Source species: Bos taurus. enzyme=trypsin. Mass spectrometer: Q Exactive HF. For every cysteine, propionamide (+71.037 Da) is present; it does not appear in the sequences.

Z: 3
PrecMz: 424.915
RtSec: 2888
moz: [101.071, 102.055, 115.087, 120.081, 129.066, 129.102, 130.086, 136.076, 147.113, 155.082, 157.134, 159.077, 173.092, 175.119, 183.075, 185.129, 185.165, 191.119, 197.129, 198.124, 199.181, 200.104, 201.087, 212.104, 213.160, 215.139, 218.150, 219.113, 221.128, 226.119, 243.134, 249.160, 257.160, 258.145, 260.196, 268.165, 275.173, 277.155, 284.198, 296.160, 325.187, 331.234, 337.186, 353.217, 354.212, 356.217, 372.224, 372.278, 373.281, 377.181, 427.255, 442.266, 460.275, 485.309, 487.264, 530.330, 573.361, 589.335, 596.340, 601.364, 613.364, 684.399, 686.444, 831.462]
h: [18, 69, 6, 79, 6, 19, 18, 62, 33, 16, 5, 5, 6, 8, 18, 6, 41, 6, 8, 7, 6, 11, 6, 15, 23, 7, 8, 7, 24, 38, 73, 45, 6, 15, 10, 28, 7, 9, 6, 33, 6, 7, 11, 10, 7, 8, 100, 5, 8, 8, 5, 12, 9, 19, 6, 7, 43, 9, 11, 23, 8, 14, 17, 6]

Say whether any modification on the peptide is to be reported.
No, nothing to report.

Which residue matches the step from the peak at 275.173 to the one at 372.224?
A gap of 97.051 fits proline (P), residue mass 97.053.

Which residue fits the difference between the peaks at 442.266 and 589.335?
The difference is 147.069, which corresponds to phenylalanine (F), residue mass 147.068.

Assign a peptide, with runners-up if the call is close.
VIASAFAQIPQK, probability 99%

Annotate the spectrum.
y1+ 147.113
y2+ 275.173
y3+ 372.224
y4+ 485.309
y5+ 613.364
y6+ 684.399
b2+ 213.160
b3+ 284.198
b5+ 442.266
b6+ 589.335
y1-H2O+ 129.102
y1-NH3+ 130.086
y2-H2O+ 257.160
y2-NH3+ 258.145
y3-H2O+ 354.212
y5-NH3+ 596.340
b4-H2O+ 353.217
a2+ 185.165
ASAF internal 377.181
Imm-Q 101.071
Imm-F 120.081

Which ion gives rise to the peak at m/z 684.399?
m/z 684.399 is assigned as y6+, that is, the last 6 residues (AQIPQK), charge 1+.